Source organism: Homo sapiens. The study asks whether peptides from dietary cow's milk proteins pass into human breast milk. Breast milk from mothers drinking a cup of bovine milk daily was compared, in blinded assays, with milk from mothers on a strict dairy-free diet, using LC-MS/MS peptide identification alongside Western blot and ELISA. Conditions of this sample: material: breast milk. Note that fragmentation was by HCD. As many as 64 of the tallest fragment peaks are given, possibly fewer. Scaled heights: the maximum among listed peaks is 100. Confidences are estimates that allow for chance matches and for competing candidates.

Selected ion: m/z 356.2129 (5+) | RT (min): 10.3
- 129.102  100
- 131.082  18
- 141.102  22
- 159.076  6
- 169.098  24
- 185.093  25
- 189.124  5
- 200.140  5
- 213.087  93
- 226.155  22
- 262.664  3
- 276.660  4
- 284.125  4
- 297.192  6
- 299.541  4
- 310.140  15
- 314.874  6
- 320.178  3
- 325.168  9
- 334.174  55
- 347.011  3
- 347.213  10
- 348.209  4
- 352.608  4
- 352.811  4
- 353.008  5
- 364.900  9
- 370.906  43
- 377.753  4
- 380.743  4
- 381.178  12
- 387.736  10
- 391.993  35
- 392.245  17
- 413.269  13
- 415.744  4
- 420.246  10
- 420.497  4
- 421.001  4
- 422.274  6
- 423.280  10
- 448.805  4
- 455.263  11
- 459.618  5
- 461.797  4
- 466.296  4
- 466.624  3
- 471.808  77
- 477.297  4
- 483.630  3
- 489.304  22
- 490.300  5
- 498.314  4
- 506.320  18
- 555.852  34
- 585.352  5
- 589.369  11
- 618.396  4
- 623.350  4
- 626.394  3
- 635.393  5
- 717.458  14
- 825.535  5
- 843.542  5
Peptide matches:
- PDPAKSAPAPKKGSKKAV (0.99)
Calculated mass: 1776.0258 Da | Bonds covered: 10 of 17 | Neutral mass: 1776.028 Da | Order not shown by the fragments: P1-D2, K5-A7, P8-A9, S14-K16, A17-V18
Annotated peaks: int. SA-CO 131.082; int. PA-CO 141.102; int. SA 159.076; int. PA 169.098; a_2 185.093; y_2 189.124; int. AK 200.140; b_2 213.087; int. PK 226.155; int. DPA 284.125; int. PAK 297.192; b_3 310.140; y_9+++ 314.874; b_7-H2O++ 325.168; b_7++ 334.174; parent-H2O^5 352.608; parent-NH3^5 352.811; parent-NH3^5 13C 353.008; y_11+++ 370.906; b_4 381.178; y_8++ 423.280; int. PAKSA 455.263; y_14+++ 466.296; y_9++ 471.808; y_10-H2O++ 498.314; y_11++ 555.852; y_6 589.369; b_13++ 623.350; int. PKKGSK 626.394; y_7 717.458